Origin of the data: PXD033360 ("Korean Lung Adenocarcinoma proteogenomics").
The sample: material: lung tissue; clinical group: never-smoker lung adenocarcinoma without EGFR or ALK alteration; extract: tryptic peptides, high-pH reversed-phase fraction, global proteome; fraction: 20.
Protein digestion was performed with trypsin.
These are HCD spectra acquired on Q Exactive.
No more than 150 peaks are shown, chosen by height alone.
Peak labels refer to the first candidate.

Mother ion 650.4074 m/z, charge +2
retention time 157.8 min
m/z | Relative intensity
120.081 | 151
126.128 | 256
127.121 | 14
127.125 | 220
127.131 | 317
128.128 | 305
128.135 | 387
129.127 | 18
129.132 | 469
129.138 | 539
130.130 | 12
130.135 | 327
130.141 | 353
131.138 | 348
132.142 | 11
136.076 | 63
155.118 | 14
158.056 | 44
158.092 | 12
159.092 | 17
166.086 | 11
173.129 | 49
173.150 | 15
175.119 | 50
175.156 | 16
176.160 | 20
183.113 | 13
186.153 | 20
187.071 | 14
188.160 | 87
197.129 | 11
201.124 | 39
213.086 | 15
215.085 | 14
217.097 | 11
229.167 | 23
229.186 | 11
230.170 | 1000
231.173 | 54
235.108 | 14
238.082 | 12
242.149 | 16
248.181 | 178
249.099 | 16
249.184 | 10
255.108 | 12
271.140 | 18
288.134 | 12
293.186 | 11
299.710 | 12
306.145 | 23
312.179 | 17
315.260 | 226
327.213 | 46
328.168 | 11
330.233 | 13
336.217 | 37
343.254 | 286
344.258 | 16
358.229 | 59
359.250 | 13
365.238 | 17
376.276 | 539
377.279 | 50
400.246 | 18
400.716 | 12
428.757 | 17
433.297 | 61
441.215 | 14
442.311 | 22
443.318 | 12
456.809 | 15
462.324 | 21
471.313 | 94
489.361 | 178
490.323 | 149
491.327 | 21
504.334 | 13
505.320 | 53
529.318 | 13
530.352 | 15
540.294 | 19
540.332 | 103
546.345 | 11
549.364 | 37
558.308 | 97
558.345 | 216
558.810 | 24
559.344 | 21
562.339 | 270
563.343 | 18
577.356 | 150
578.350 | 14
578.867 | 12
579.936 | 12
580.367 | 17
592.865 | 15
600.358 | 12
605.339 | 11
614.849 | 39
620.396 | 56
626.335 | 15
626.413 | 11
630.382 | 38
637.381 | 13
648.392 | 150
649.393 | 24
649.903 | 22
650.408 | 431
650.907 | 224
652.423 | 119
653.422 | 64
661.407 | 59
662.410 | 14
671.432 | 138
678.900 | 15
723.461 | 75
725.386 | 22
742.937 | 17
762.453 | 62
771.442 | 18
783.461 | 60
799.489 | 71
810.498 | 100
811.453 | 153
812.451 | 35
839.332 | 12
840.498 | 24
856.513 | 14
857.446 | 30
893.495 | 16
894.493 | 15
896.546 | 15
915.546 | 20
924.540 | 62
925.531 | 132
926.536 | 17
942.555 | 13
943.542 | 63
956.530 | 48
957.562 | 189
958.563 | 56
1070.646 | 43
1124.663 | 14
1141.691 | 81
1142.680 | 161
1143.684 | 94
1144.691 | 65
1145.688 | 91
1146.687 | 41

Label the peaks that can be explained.
376.276 → y1 +K(+229.16)
489.361 → y2 +I
652.423 → y3 +Y
723.461 → y4 +A
810.498 → y5 +S
957.562 → y6 +F
343.254 → b1 +(+229.16)-I
490.323 → b2 +F
577.356 → b3 +S
648.392 → b4 +A
811.453 → b5 +Y
924.540 → b6 +I
359.250 → y1-NH3
630.382 → b4-H2O
315.260 → a1
462.324 → a2
549.364 → a3
620.396 → a4
783.461 → a5
896.546 → a6
650.408 → p²⁺
288.134 → FSA-H2O internal
306.145 → FSA internal
120.081 → imm F
136.076 → imm Y
230.170 → intact tag
126.128 → tag reporter
127.121 → tag reporter
127.125 → tag reporter
127.131 → tag reporter
128.128 → tag reporter
128.135 → tag reporter
129.127 → tag reporter
129.132 → tag reporter
129.138 → tag reporter
130.130 → tag reporter
130.135 → tag reporter
130.141 → tag reporter
131.138 → tag reporter
132.142 → tag reporter M+1
231.173 → intact tag M+1
344.258 → b1 M+1
377.279 → y1 M+1
491.327 → b2 M+1
649.393 → b4 M+1
650.907 → p²⁺ M+1
653.422 → y3 M+1
812.451 → b5 M+1
958.563 → y6 M+1

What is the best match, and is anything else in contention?
(+229.16)-IFSAYIK(+229.16) - very high